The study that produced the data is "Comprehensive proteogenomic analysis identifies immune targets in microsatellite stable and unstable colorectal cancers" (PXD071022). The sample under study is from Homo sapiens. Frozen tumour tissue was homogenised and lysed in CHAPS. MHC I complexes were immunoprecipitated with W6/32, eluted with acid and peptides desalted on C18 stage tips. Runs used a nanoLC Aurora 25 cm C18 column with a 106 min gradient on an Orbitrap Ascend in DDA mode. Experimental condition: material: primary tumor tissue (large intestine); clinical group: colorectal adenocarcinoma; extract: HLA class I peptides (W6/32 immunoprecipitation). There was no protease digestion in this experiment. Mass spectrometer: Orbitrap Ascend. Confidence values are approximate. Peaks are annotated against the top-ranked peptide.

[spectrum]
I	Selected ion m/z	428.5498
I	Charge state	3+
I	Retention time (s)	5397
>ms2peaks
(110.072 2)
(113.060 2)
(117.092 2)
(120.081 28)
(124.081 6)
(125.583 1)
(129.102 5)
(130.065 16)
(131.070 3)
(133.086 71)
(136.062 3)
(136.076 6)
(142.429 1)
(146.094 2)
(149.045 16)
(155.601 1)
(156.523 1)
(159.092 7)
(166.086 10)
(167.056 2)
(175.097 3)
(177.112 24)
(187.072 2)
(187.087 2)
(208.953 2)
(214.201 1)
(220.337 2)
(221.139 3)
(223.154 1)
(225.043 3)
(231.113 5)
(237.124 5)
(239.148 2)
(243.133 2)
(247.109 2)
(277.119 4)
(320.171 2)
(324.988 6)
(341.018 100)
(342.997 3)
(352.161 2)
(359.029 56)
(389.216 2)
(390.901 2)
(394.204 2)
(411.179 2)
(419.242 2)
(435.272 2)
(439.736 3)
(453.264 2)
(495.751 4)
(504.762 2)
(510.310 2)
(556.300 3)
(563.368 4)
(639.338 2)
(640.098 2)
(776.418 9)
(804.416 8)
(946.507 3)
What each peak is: [(166.09, "y1"), (419.24, "b3"), (556.30, "b4"), (804.42, "b6"), (495.75, "b7(2+)"), (277.12, "y2-17"), (639.34, "b5-18"), (320.17, "b5-18(2+)"), (776.42, "a6"), (110.07, "immonium H"), (120.08, "immonium F"), (136.08, "immonium Y"), (159.09, "immonium W")]
Match: VYRHTFWQF [0.99]
Formula: C64H82N16O13; Theoretical neutral mass: 1282.6247 Da; Error: +2.2 ppm; Matched intensity: 19%; Cleavages seen: 5 of 8; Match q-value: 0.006; Taxon: Homo sapiens; Neutral mass: 1282.628 Da; Order taken from the database: V1-R3, T5-F6